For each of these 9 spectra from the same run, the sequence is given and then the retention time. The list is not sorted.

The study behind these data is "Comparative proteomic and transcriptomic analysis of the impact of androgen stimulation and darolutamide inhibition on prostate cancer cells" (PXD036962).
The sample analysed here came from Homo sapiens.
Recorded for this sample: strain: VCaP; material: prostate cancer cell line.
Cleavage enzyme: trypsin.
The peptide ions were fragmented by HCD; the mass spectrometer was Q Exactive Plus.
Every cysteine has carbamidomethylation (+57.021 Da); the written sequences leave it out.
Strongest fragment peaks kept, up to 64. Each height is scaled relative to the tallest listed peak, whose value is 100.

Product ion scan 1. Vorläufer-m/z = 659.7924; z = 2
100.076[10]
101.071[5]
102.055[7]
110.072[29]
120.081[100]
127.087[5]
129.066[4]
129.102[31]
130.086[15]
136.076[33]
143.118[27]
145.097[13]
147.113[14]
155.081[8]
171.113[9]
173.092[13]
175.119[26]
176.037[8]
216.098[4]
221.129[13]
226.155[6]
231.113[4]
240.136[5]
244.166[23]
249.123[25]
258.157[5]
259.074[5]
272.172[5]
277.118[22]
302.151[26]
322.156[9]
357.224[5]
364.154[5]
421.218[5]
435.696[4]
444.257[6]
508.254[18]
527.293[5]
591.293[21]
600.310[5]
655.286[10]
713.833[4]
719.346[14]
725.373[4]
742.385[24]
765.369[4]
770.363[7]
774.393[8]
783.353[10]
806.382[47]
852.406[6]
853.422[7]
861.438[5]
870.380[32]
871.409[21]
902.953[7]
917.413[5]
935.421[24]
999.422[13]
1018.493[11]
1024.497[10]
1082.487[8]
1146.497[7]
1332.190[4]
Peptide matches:
- ATFESQM[+15.9949]SVM[+15.9949]R	99%
Identified fragments: 175.12: y1 | 322.16: y2 | 421.22: y3 | 508.25: y4 | 655.29: y5 | 783.35: y6 | 870.38: y7 | 435.70: y7++ | 999.42: y8 | 1146.50: y9 | 173.09: b2 | 258.16: y2-CH4SO | 357.22: y3-CH4SO | 444.26: y4-CH4SO | 591.29: y5-CH4SO | 719.35: y6-CH4SO | 806.38: y7-CH4SO | 935.42: y8-CH4SO | 1082.49: y9-CH4SO | 155.08: b2-H2O | 302.15: b3-H2O | 145.10: a2 | 101.07: immonium Q | 102.06: immonium E | 120.08: immonium F
Recorded at 29.8 min

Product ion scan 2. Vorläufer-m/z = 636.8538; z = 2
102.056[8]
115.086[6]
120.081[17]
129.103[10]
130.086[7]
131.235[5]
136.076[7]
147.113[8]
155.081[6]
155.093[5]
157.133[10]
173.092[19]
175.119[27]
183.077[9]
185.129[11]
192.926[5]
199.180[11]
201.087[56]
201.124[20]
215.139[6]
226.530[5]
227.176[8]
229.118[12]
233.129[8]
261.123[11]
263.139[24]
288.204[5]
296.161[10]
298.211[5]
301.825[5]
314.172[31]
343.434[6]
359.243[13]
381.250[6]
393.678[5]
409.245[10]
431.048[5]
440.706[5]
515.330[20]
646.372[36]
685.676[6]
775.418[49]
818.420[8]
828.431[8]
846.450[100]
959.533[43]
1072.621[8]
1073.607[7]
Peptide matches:
- EALLAEMGVAIR	99%
Identified fragments: 175.12: y1 | 288.20: y2 | 359.24: y3 | 515.33: y5 | 646.37: y6 | 775.42: y7 | 846.45: y8 | 959.53: y9 | 1072.62: y10 | 201.09: b2 | 314.17: b3 | 183.08: b2-H2O | 296.16: b3-H2O | 409.25: b4-H2O | 102.06: a1 | 173.09: a2 | 157.13: internal AL-CO | 185.13: internal AL | 199.18: internal LL-CO | 227.18: internal LL | 298.21: internal ALL
Recorded at 80.6 min

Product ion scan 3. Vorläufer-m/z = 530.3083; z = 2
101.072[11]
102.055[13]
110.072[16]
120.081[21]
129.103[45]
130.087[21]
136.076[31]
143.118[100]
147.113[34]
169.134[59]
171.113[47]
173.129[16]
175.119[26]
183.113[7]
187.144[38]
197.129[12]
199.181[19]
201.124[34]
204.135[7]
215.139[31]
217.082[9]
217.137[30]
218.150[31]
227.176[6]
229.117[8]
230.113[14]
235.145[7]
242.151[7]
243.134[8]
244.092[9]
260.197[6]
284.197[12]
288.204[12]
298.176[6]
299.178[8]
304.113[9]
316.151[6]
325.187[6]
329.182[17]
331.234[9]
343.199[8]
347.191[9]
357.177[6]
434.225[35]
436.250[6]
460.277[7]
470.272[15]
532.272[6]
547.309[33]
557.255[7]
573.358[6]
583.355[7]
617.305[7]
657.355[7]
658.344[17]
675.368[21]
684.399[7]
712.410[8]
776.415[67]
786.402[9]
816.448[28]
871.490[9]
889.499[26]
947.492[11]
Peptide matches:
- GLLTQLSEAK	99%
Identified fragments: 147.11: y1 | 218.15: y2 | 347.19: y3 | 434.23: y4 | 547.31: y5 | 675.37: y6 | 776.42: y7 | 889.50: y8 | 171.11: b2 | 284.20: b3 | 129.10: y1-H2O | 130.09: y1-NH3 | 201.12: y2-NH3 | 329.18: y3-H2O | 657.36: y6-H2O | 658.34: y6-NH3 | 871.49: y8-H2O | 436.25: y8-H2O++ | 143.12: a2 | 187.14: internal LT-CO | 197.13: internal LT-H2O | 199.18: internal LL-CO | 215.14: internal LT | 217.08: internal SE | 227.18: internal LL | 230.11: internal TQ | 242.15: internal QL | 325.19: internal LTQ-H2O | 343.20: internal LTQ | 101.07: immonium Q | 102.06: immonium E
Recorded at 60.9 min

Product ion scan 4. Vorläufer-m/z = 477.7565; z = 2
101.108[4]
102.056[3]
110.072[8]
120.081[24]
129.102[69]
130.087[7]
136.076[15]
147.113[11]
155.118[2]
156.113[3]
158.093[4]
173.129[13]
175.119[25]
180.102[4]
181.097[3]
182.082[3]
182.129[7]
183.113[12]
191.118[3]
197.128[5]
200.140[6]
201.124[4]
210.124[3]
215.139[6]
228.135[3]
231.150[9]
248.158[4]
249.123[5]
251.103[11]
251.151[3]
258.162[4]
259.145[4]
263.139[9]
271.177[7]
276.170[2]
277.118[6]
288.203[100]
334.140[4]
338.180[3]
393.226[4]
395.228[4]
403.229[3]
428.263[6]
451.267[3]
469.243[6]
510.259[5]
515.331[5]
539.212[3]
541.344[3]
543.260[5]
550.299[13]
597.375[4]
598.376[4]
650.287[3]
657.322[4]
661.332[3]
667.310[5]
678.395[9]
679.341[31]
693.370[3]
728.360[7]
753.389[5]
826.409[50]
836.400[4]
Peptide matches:
- KFEFDLR	99%
Identified fragments: 175.12: y1 | 288.20: y2 | 403.23: y3 | 550.30: y4 | 679.34: y5 | 826.41: y6 | 276.17: b2 | 667.31: b5 | 158.09: y1-NH3 | 271.18: y2-NH3 | 661.33: y5-H2O | 258.16: b2-H2O | 259.15: b2-NH3 | 650.29: b5-NH3 | 101.11: a1 | 469.24: parent-NH3++ | 249.12: internal FE-CO | 277.12: internal FE | 539.21: internal FEFD | 102.06: immonium E | 120.08: immonium F
Another precursor seems to contribute: QVAFDFTK [z=2] - 147.11: y1 | 228.14: b2 | 395.23: y3 | 510.26: y4 | 657.32: y5 | 728.36: y6
Recorded at 56.5 min

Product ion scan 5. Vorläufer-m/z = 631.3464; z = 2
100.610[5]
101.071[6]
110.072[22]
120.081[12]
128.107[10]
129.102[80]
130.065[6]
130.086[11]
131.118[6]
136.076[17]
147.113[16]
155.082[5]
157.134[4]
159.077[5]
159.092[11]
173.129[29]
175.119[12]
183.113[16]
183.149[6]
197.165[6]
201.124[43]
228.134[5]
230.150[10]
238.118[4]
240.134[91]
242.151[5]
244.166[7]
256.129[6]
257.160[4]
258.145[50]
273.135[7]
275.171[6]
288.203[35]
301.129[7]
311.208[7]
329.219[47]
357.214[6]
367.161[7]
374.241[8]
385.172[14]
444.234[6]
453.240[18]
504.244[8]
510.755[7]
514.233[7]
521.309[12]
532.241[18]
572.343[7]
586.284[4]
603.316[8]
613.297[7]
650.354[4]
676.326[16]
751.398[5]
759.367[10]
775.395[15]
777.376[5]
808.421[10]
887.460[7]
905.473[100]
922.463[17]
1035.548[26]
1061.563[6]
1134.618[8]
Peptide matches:
- VTGVPGTEFVQK	99%
Identified fragments: 147.11: y1 | 275.17: y2 | 374.24: y3 | 521.31: y4 | 650.35: y5 | 751.40: y6 | 808.42: y7 | 905.47: y8 | 453.24: y8++ | 1061.56: y10 | 201.12: b2 | 258.15: b3 | 357.21: b4 | 129.10: y1-H2O | 130.09: y1-NH3 | 257.16: y2-H2O | 887.46: y8-H2O | 444.23: y8-H2O++ | 183.11: b2-H2O | 240.13: b3-H2O | 173.13: a2 | 230.15: a3 | 329.22: a4 | 155.08: internal PG | 159.08: internal TG | 228.13: internal VQ | 238.12: internal PGT-H2O | 256.13: internal PGT | 385.17: internal PGTE | 504.24: internal EFVQ | 532.24: internal PGTEF | 101.07: immonium Q | 120.08: immonium F
Recorded at 51.2 min

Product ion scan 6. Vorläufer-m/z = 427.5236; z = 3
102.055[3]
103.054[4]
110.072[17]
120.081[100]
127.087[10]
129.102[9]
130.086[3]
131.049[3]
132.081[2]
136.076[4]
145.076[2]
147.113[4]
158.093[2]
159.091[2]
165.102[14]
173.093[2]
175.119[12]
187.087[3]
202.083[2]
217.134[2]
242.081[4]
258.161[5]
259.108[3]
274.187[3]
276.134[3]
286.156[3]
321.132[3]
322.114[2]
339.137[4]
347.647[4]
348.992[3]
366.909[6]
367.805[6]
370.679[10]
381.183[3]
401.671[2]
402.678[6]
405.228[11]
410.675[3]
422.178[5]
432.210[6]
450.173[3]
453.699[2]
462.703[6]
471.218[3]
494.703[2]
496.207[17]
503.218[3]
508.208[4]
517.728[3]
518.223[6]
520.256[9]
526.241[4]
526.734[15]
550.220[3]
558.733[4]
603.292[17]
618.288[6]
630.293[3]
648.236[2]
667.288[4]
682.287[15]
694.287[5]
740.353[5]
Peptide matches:
- FQSNHM[+15.9949]DMVR	99%
Identified fragments: 175.12: y1 | 274.19: y2 | 405.23: y3 | 520.26: y4 | 667.29: y5 | 402.68: y6++ | 503.22: y8++ | 276.13: b2 | 158.09: y1-NH3 | 603.29: y5-CH4SO | 740.35: y6-CH4SO | 370.68: y6-CH4SO++ | 471.22: y8-CH4SO++ | 494.70: y8-NH3++ | 558.73: y9-NH3++ | 259.11: b2-NH3 | 202.08: internal SN | 110.07: immonium H | 120.08: immonium F
Recorded at 25.2 min

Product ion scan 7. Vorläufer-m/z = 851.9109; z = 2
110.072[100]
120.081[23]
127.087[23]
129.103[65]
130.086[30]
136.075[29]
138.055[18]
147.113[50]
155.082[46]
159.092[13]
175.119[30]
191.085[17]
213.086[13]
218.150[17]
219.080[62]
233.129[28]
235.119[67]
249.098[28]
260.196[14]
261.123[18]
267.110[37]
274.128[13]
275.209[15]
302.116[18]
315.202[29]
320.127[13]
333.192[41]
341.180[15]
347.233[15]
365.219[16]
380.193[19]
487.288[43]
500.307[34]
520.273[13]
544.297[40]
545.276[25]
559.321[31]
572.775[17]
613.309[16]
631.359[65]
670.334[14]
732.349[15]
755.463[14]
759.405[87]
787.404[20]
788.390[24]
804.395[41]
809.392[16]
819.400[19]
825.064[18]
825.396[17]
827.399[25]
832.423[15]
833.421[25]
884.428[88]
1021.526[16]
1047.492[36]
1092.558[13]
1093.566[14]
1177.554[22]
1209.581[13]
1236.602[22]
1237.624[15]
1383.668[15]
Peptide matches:
- M[+15.9949]ATFGSAGSINYPDKK	99%
Identified fragments: 147.11: y1 | 275.21: y2 | 487.29: y4 | 1021.53: y9 | 1092.56: y10 | 1236.60: y12 | 1383.67: y13 | 219.08: b2 | 320.13: b3 | 129.10: y1-H2O | 130.09: y1-NH3 | 155.08: b2-CH4SO | 302.12: b3-H2O | 191.09: a2 | 341.18: internal PDK | 120.08: immonium F | 136.08: immonium Y | 1093.57: y10 isotope
Recorded at 42.9 min

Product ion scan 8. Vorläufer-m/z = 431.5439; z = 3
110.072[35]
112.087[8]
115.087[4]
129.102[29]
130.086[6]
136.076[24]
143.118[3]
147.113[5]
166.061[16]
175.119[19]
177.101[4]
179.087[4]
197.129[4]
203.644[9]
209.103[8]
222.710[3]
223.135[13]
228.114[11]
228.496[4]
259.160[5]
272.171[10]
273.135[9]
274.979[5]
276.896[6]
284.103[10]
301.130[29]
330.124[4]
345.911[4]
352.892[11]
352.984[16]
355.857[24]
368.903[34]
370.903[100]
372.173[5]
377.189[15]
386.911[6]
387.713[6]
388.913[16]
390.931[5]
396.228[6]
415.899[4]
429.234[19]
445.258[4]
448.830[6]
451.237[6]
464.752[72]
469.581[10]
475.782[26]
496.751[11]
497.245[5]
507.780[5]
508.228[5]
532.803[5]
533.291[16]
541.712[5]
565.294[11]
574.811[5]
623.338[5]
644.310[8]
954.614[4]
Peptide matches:
- YHAM[+15.9949]ISENRR	95%
Identified fragments: 175.12: y1 | 445.26: y3 | 223.14: y3++ | 387.71: y6++ | 496.75: y8++ | 377.19: y9+++ | 301.13: b2 | 644.31: y5-NH3 | 464.75: y8-CH4SO++ | 273.14: a2 | 110.07: immonium H | 112.09: immonium R-NH3 | 136.08: immonium Y
Recorded at 19.3 min

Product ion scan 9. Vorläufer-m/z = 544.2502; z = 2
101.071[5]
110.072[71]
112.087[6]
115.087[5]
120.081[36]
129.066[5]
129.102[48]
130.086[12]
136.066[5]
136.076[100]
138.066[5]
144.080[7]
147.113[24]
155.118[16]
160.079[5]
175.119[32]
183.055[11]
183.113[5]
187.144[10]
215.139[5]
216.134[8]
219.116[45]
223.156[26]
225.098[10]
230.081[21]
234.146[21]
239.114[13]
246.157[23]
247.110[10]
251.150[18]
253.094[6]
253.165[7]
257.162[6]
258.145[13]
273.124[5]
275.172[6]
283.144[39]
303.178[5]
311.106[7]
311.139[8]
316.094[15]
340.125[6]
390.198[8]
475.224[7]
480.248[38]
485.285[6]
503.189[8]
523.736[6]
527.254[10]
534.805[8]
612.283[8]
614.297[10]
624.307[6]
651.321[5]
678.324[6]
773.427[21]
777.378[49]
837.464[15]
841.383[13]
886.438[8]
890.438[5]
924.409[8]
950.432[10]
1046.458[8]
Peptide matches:
- YFYSHDQK	90%
Identified fragments: 147.11: y1 | 275.17: y2 | 390.20: y3 | 527.25: y4 | 311.14: b2 | 129.10: y1-H2O | 130.09: y1-NH3 | 257.16: y2-H2O | 258.15: y2-NH3 | 283.14: a2 | 340.13: internal SHD | 503.19: internal YSHD | 101.07: immonium Q | 110.07: immonium H | 120.08: immonium F | 136.08: immonium Y
Recorded at 27.1 min